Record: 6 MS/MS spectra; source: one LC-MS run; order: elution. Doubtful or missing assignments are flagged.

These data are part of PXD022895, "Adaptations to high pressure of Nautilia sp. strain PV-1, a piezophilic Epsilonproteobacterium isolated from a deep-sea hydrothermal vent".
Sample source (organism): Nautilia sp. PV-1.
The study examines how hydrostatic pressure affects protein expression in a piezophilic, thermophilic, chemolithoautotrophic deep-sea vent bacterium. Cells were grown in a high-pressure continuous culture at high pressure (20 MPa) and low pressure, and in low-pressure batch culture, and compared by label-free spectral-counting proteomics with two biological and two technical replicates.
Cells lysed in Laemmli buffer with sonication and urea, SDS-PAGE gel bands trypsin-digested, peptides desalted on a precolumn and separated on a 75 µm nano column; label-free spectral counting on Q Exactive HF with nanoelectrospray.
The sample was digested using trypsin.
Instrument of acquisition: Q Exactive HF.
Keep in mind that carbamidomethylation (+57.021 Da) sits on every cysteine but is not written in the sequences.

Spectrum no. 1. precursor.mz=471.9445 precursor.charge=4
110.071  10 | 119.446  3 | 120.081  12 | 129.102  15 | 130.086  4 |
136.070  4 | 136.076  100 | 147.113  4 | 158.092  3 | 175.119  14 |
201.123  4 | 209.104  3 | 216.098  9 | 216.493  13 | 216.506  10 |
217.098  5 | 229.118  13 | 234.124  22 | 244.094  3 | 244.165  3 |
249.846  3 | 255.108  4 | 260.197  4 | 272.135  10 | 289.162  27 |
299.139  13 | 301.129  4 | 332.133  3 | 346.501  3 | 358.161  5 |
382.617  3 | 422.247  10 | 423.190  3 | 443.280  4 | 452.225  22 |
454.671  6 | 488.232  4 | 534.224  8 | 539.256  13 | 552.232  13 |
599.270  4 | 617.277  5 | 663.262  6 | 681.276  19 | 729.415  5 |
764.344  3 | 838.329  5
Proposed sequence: unassigned
Observed mass: 1883.749 Da

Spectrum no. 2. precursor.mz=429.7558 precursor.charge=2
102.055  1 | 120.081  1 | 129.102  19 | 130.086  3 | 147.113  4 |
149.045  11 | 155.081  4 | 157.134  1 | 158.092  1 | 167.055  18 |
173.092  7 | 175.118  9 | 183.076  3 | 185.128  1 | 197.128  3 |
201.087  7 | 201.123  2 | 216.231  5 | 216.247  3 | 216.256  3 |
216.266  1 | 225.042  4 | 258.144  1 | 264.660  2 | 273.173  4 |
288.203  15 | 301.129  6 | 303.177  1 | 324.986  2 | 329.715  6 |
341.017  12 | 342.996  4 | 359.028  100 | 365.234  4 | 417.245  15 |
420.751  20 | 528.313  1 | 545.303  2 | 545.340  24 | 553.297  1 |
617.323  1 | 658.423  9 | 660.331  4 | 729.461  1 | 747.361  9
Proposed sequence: EAIKELR - fairly high
Bond coverage: 6 of 6 | Protein: OorA subunit of 2-oxoglutarate:acceptor oxidoreductase (NAMH_1228, B9L5I3) | Location: 292-298 | Observed mass: 857.497 Da
Assigned peaks: 102.06 (a1); 158.09 (y1-17); 173.09 (a2); 175.12 (y1); 183.08 (b2-18); 201.09 (b2); 264.66 (y4-17(2+)); 273.17 (y4(2+)); 288.20 (y2); 329.72 (y5(2+)); 365.23 (y6(2+)); 417.25 (y3); 420.75 (precursor-18(2+)); 528.31 (y4-17); 545.34 (y4); 553.30 (b5-18); 658.42 (y5); 729.46 (y6)

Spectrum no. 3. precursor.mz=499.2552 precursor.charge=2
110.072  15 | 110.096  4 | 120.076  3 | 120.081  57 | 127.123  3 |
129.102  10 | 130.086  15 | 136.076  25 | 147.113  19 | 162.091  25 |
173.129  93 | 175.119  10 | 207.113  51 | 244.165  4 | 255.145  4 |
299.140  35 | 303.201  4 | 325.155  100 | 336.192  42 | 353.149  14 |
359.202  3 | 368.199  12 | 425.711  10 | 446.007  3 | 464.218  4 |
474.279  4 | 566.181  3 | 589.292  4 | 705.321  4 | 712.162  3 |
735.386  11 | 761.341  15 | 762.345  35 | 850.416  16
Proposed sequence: not identified
Observed mass: 996.496 Da

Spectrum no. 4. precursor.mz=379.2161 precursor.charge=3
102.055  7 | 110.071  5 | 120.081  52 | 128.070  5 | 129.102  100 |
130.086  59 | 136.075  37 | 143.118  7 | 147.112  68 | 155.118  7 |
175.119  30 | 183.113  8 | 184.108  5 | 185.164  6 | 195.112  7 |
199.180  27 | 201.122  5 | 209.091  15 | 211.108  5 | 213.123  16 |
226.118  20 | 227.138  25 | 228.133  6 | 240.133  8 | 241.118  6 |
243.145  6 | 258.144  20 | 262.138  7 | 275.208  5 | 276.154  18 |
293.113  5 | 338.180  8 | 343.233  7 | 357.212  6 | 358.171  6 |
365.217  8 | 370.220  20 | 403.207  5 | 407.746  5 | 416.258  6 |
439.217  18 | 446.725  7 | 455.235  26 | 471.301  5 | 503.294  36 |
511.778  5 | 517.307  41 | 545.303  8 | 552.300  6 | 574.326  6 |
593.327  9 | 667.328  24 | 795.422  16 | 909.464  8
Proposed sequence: IINKDIYEK - high
Bond coverage: 8 of 8 | Protein: Lipopolysaccharide heptosyltransferase III (NAMH_1721, B9L6W3) | Location: 146-154 | Observed mass: 1134.626 Da
Assigned peaks: 102.06 (immonium E); 129.10 (y1-18); 130.09 (y1-17); 136.08 (immonium Y); 147.11 (y1); 199.18 (a2); 211.11 (y3-18(2+)); 258.14 (y2-18); 276.15 (y2); 357.21 (int KDI); 358.17 (int NKD); 439.22 (y3); 446.73 (y7-17(2+)); 455.24 (y7(2+)); 511.78 (y8(2+)); 552.30 (y4); 667.33 (y5); 795.42 (y6); 909.46 (y7)

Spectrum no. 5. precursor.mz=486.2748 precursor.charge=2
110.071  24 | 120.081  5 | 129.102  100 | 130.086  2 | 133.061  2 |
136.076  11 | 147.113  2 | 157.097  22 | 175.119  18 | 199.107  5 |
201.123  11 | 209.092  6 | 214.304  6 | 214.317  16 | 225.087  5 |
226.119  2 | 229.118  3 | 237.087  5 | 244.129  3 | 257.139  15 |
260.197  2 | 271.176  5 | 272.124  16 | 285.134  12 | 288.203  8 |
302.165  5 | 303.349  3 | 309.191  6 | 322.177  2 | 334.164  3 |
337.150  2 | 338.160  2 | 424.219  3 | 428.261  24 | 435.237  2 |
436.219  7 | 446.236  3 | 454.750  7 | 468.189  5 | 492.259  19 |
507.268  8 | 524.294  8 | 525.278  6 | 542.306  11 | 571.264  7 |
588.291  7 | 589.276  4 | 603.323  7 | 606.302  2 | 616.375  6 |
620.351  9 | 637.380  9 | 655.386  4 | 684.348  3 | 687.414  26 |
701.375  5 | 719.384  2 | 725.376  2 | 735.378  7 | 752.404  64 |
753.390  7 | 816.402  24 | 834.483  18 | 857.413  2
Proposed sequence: HFAGSLAIR - medium
Observed mass: 970.535 Da
Assigned peaks: 110.07 (immonium H); 120.08 (immonium F); 175.12 (y1); 257.14 (a2); 271.18 (y2-17); 285.13 (b2); 288.20 (y2); 338.16 (b3-18); 616.38 (y6); 684.35 (b7); 687.41 (y7); 834.48 (y8)

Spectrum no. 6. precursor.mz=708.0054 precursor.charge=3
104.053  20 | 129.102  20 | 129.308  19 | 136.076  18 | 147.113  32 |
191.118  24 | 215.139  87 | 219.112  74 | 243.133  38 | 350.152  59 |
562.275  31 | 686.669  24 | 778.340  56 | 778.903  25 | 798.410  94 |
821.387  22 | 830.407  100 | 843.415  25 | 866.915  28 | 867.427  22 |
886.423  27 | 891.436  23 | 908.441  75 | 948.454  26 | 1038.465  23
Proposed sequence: unidentified
Observed mass: 2120.994 Da